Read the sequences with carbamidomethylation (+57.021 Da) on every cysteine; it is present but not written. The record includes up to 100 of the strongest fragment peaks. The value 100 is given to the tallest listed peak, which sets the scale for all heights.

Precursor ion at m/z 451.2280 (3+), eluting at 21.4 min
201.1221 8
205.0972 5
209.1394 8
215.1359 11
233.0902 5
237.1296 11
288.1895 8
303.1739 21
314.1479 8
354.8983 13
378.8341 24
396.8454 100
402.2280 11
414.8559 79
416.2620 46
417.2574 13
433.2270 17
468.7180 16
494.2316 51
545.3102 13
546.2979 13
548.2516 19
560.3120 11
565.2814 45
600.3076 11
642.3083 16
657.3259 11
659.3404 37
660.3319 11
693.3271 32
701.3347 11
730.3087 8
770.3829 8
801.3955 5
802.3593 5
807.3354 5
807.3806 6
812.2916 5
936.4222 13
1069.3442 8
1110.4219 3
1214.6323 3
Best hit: HVEQAQNELAGR - 99%
PTMs: none
Error: -1.4 ppm
Share of listed intensity explained: 45%
Bond coverage: 7 of 11
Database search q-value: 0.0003
Observed mass: 1350.662 Da
Residues the ladder does not order: V2-Q4, A10-R12
Interpreted peaks: 209.1394 [a2] | 303.1739 [y3] | 314.1479 [AQN internal] | 416.2620 [y4] | 468.7180 [b8 2+] | 494.2316 [b4] | 545.3102 [y5] | 548.2516 [b5-NH3] | 565.2814 [b5] | 642.3083 [y6-NH3] | 659.3404 [y6] | 693.3271 [b6] | 770.3829 [y7-NH3] | 807.3806 [b7] | 936.4222 [b8] | 1214.6323 [y11]

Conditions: The sample originates from Oncorhynchus mykiss. Enzyme: trypsin. The instrument was TripleTOF 5600.